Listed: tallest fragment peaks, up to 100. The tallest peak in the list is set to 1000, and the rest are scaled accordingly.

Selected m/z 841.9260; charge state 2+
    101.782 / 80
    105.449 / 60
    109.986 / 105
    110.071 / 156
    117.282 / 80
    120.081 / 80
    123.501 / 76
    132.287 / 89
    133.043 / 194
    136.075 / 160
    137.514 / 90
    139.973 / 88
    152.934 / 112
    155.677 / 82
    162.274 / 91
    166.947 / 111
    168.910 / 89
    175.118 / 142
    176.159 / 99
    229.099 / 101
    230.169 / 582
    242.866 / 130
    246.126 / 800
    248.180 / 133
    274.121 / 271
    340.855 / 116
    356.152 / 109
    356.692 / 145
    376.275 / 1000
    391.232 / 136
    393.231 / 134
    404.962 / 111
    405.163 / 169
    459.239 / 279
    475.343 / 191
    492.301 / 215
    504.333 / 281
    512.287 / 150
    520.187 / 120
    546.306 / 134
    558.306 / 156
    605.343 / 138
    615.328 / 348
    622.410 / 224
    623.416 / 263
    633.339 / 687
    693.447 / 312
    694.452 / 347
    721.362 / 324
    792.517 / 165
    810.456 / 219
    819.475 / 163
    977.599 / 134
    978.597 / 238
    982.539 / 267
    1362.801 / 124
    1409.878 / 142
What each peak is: y1 376.275, y2 475.343, y3 622.410, y4 693.447, y5 792.517, y7 977.599, b2 274.121, b3 405.163, b4 520.187, a1 133.043, a2 246.126, F immonium 120.081, whole tag 230.169
Plausible peptides: {"C[+57.0215]LMDDAGQVAFVK[+229.1629]": "99%"}
Modified residues: carbamidomethylation on C1 and a TMT 6/10/11-plex tag on K13 | Calculated monoisotopic mass: 1681.8371 Da | Mass error: +0.2 ppm | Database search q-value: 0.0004 | Source protein: Serotransferrin (TF, A0ABI7XZV6) | Location: 218-230 | Organism: Felis catus

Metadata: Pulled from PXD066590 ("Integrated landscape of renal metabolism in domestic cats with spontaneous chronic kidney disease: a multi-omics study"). The sample analysed here came from Felis catus. Sample conditions: material: kidney cortex. Proteolysis: trypsin. Note that the instrument was Orbitrap Fusion Lumos.